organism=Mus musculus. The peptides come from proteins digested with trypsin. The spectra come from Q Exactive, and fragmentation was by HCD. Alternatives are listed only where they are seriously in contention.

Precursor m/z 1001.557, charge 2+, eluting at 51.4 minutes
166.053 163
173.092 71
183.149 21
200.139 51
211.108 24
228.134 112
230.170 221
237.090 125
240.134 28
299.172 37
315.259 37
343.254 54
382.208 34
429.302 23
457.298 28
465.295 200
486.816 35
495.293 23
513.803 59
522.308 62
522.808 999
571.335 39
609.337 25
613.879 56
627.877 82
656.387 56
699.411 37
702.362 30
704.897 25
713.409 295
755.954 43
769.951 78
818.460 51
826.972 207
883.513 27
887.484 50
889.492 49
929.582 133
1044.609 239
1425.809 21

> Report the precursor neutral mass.
M = (m/z − 1.00728) × 2 = 2001.099 Da.

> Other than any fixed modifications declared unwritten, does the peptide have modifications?
Yes, as follows: a TMT 6/10/11-plex tag on the N-terminus, a TMT 6/10/11-plex tag on K3 and oxidation on M14.

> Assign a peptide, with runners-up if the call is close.
[TMT6plex]-LNK[TMT6plex]DDPIGNINLAM[Oxidation]
Conf.: 99%

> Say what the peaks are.
166.053 (y1), 173.092 (y2-CH4SO), 200.139 (int. NI-CO), 228.134 (int. NI), 230.170 (tag ion), 237.090 (y2), 299.172 (int. NLA), 315.259 (a1), 343.254 (b1), 382.208 (int. PIGN), 429.302 (a2), 457.298 (b2), 495.293 (int. PIGNI), 609.337 (int. PIGNIN), 627.877 (b7^2), 656.387 (b8^2), 702.362 (int. NK[TMT6plex]DD), 704.897 (b9-NH3^2), 713.409 (b9^2), 769.951 (b10^2), 818.460 (b11-NH3^2), 826.972 (b11^2), 883.513 (b12^2), 929.582 (b4), 1044.609 (b5), 1425.809 (b9)

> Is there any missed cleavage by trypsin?
The sequence shows 1: after K3.

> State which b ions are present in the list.
b1, b2, b4, b5, b7, b8, b9, b10, b11 and b12.